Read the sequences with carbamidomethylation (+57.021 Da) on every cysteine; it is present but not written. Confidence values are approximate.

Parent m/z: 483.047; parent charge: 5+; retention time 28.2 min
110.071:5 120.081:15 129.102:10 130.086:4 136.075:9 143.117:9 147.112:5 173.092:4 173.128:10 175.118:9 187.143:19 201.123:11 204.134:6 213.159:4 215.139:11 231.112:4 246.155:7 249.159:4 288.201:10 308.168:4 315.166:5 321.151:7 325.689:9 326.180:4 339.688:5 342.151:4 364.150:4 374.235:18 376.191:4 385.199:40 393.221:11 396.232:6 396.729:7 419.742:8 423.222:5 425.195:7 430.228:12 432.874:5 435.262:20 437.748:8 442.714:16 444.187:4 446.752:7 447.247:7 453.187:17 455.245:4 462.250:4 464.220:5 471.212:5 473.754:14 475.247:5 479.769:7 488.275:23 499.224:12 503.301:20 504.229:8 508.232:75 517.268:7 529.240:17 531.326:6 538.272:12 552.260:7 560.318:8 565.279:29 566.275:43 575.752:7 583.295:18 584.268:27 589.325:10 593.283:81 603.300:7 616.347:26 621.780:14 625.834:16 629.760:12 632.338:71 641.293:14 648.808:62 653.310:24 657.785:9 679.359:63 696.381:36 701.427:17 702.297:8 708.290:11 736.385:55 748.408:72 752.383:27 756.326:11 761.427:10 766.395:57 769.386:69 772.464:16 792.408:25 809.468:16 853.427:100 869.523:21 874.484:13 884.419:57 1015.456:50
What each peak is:
m/z 110.071: imm H
m/z 120.081: imm F
m/z 129.102: y1-H2O
m/z 130.086: y1-NH3
m/z 147.112: y1
m/z 187.143: int(LT-CO)
m/z 215.139: int(LT)
m/z 308.168: int(GHI)
m/z 339.688: b6-H2O²⁺
m/z 376.191: y6-H2O²⁺
m/z 385.199: y6²⁺
m/z 396.232: b7-H2O²⁺
m/z 396.729: b7-NH3²⁺
m/z 442.714: y7²⁺
m/z 446.752: b8-H2O²⁺
m/z 447.247: b8-NH3²⁺
m/z 453.187: b4-NH3
m/z 499.224: y8-H2O²⁺
m/z 503.301: y4
m/z 508.232: y8²⁺
m/z 565.279: b5-H2O
m/z 566.275: b5-NH3
m/z 583.295: b5
m/z 593.283: y10²⁺
m/z 632.338: y5
m/z 648.808: y11-NH3²⁺
m/z 679.359: b6-NH3
m/z 696.381: b6
m/z 752.383: y6-NH3
m/z 769.386: y6
m/z 809.468: b7
m/z 884.419: y7
m/z 1015.456: y8
Leading candidate: QFGHIILTTSQGIMDHEEARK
Match confidence: near certain
Calculated monoisotopic mass: 2410.2063 Da; Backbone bonds with an ion: 10 of 20; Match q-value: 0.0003; Residues whose order the peaks leave open: Q1-I5, T8-Q11, G12-I13, E18-R20
Likely also present: ISLTEFEK (2+, m/z 483.76): b2 201.123, y3 423.222, y5 653.310, y6 766.395, y7 853.427

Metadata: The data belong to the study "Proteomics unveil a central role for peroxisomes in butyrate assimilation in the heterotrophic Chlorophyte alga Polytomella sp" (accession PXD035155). Sample source (organism): Polytomella sp. SAG 198.80. Sample details: strain: SAG 198.80; material: cells; medium: HBP medium with butyrate (1 gC/L); time: exponential growth phase. Cleaved with trypsin. The data come from Q Exactive HF.